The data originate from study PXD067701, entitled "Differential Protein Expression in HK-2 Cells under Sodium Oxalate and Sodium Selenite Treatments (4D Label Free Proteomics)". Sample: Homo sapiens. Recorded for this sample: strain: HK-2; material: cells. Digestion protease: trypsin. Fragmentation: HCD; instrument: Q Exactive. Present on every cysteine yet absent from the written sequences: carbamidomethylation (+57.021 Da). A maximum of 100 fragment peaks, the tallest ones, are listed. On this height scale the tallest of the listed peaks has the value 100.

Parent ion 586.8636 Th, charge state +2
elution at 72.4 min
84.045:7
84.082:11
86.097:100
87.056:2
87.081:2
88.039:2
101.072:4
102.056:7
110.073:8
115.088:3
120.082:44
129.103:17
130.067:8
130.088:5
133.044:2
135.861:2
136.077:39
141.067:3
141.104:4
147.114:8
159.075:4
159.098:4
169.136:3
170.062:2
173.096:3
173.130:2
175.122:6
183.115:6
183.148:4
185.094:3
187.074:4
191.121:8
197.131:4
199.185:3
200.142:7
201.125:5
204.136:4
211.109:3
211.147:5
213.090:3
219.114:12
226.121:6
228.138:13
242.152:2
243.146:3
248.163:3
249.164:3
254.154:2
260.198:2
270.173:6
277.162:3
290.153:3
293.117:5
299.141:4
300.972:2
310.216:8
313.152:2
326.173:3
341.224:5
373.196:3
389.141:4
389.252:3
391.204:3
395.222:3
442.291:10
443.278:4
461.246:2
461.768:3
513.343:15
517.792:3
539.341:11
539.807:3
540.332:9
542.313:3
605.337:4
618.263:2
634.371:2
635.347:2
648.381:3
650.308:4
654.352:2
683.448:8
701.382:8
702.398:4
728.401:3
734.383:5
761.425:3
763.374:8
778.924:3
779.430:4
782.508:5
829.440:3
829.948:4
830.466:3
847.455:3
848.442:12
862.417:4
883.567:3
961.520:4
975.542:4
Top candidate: FAATVAVPLVGK (fair)
Ions assigned: 84.08 is imm. K-NH3, 86.10 is imm. L/I, 120.08 is imm. F, 129.10 is y1-H2O+, 130.09 is y1-NH3+, 147.11 is y1+, 191.12 is a2+, 204.14 is y2+, 219.11 is b2+, 290.15 is b3+, 310.22 is VPL internal, 391.20 is b4+, 442.29 is y9++, 513.34 is y5+, 683.45 is y7+, 883.57 is y9+